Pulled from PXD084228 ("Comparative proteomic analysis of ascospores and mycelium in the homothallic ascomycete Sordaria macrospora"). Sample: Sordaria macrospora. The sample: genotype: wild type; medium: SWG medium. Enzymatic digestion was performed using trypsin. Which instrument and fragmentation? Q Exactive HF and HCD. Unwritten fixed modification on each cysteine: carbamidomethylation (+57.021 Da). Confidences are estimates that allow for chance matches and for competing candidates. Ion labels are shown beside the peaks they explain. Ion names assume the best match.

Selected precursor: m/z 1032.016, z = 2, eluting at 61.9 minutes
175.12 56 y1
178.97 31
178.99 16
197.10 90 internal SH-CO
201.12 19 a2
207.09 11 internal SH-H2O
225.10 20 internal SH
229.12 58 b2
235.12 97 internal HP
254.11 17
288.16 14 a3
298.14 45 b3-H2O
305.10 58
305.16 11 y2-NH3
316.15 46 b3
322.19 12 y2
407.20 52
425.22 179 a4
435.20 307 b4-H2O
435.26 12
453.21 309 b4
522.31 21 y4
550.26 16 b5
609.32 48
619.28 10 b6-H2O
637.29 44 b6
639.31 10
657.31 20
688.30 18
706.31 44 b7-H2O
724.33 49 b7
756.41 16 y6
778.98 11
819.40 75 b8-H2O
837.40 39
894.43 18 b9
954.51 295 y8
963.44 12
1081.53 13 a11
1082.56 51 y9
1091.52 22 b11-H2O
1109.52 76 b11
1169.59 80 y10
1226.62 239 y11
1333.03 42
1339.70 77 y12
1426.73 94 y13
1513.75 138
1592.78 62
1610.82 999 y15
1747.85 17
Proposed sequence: [+27.9949]-SLSHPSSLGSQPTFSSLFR (0.70) / S[+27.9949]LSHPSSLGSQPTFSSLFR (0.10) / SLS[+27.9949]HPSSLGSQPTFSSLFR (0.05)
Species: Sordaria macrospora | Neutral mass: 2062.017 Da